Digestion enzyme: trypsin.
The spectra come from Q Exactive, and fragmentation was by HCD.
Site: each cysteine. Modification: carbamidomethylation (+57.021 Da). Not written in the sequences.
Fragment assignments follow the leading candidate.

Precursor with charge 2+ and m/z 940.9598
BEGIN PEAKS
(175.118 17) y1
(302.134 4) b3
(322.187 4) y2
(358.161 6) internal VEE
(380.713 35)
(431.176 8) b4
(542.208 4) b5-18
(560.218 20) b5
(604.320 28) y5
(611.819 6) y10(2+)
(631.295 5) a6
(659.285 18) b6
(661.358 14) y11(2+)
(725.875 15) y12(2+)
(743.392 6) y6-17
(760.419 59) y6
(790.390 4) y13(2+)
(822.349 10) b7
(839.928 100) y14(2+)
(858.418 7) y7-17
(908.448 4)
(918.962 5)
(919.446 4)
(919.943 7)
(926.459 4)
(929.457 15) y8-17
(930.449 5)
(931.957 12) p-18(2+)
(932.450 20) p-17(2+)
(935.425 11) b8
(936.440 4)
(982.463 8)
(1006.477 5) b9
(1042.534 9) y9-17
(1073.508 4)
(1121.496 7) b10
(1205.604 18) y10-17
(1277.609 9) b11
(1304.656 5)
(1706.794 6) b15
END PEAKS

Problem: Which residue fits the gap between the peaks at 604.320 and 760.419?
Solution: Gap 156.099: arginine (R), residue mass 156.101.

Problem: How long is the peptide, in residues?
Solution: It has 16 residues.

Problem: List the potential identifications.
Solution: SDVEEVYLADRPANFR
Match probability: 0.99
Other contenders: none in contention

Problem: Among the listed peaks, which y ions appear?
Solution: y1, y2, y5, y6, y10, y11, y12, y13 and y14.

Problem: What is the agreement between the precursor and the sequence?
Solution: The error is -0.7 ppm, given a calculated m/z of 940.9605.